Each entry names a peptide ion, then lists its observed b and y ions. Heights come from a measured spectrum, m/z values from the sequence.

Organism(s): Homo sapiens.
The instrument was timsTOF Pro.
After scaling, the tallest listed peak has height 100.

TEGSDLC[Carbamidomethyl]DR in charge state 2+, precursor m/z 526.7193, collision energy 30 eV
231.098 (6) b2
288.119 (5) b3
290.146 (8) y2
375.151 (7) b4
450.177 (17) y3
490.178 (10) b5
563.261 (38) y4
678.288 (38) y5
765.320 (33) y6
822.341 (100) y7
951.384 (9) y8

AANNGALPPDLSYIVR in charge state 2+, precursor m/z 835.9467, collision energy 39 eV
428.189 (96) b5
499.226 (37) b6
612.310 (42) b7
637.367 (39) y5
865.478 (14) y7
921.442 (46) b10
962.531 (72) y8
1059.583 (100) y9
1172.667 (79) y10
1243.704 (41) y11
1300.726 (25) y12
1414.769 (50) y13

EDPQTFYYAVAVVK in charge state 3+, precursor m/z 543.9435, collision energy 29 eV
245.077 (68) b2
470.188 (57) b4
515.355 (73) y5
571.236 (27) b5
586.392 (100) y6
718.304 (64) b6
749.456 (83) y7
881.368 (55) b7
912.519 (37) y8
1044.431 (64) b8

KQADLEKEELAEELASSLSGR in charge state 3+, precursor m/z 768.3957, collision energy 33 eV
432.257 (25) y4
443.225 (37) b4
471.748 (50) b8++
519.289 (16) y5
536.269 (44) b9++
556.309 (11) b5
592.812 (32) b10++
606.321 (60) y6
628.330 (32) b11++
677.358 (31) y7
685.352 (46) b6
692.851 (3) b12++
745.870 (28) y14++
757.373 (100) b13++
790.442 (28) y8
813.446 (38) b7
813.915 (49) b14++
849.433 (41) b15++
892.949 (39) b16++
919.484 (37) y9
942.489 (28) b8
988.495 (38) y18++
1024.013 (19) y19++
1048.527 (54) y10
1088.042 (52) y20++
1119.564 (18) y11

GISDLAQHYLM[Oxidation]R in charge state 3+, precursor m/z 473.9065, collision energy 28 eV
368.184 (100) y5++
435.238 (56) y3
493.241 (99) b9++
524.274 (80) y8++
581.787 (55) y9++
598.302 (84) y4
625.303 (99) y10++
735.361 (54) y5
863.419 (38) y6
934.456 (35) y7
1047.540 (20) y8
1162.567 (33) y9

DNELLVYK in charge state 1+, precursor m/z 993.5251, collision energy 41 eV
409.245 (100) y3
472.204 (79) b4
522.329 (92) y4
585.288 (78) b5
635.413 (45) y5
684.356 (57) b6
847.420 (69) b7
878.498 (90) y7